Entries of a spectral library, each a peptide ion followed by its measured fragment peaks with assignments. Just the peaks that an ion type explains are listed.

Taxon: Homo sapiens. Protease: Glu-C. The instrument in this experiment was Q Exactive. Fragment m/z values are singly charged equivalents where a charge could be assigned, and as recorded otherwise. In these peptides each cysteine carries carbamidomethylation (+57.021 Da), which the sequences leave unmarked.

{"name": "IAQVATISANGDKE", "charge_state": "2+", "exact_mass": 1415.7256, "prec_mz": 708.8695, "ions": [[101.071, 858, "imm Q"], [102.055, 155, "imm E"], [130.050, 347, "y1-H2O"], [157.133, 261, "a2"], [185.128, 403, "b2"], [186.087, 165, "internal AN"], [200.103, 309, "internal AQ"], [200.139, 227, "internal QV-CO"], [228.134, 109, "internal QV"], [276.155, 150, "y2"], [299.171, 192, "internal AQV"], [313.187, 999, "b3"], [412.255, 127, "b4"], [448.205, 123, "y4"], [562.246, 181, "y5"], [633.283, 219, "y6"], [720.316, 743, "y7"], [833.401, 220, "y8"], [934.446, 504, "y9"], [987.470, 156, "y10-H2O"], [1005.484, 913, "y10"], [1104.553, 374, "y11"], [1214.600, 174, "y12-H2O"]]}
P(correct): 99%